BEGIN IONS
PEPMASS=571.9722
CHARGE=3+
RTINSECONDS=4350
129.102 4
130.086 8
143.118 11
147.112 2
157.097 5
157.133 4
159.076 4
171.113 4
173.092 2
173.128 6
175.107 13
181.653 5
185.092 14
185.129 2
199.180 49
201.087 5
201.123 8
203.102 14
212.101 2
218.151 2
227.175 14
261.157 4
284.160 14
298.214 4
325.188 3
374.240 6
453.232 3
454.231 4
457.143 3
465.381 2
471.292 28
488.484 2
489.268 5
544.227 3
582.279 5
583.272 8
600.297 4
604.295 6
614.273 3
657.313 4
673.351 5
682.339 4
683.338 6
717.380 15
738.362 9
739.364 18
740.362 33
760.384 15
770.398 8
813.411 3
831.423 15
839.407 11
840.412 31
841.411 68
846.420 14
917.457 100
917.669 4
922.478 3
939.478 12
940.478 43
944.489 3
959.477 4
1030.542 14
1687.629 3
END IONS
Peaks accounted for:
129.102	y1-H2O
130.086	y1-NH3
143.118	a2
147.112	y1
171.113	b2
201.123	y2-NH3
218.151	y2
374.240	y4
471.292	y5
673.351	y7
760.384	y8
770.398	b8
813.411	y9-H2O
831.423	y9
Assignment: AVIGTAEQLASSDPGVAK, probability 0.99
Calculated monoisotopic mass: 1712.8945 Da | Bond coverage: 9 of 17 | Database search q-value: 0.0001 | From protein: ESX-1 secretion-associated protein EspK (espK, P9WJC1) | Location: 580-597 | Protein's organism: Mycobacterium tuberculosis | Order not fixed by the main ion series: A1-V2, I3-Q8, S12-D13, G15-V16

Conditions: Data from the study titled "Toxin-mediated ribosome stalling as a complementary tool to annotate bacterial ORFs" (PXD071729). The sample originates from Mycobacterium tuberculosis H37Rv. Proteins were subjected to digestion with trypsin. The peptides were measured on Orbitrap Eclipse.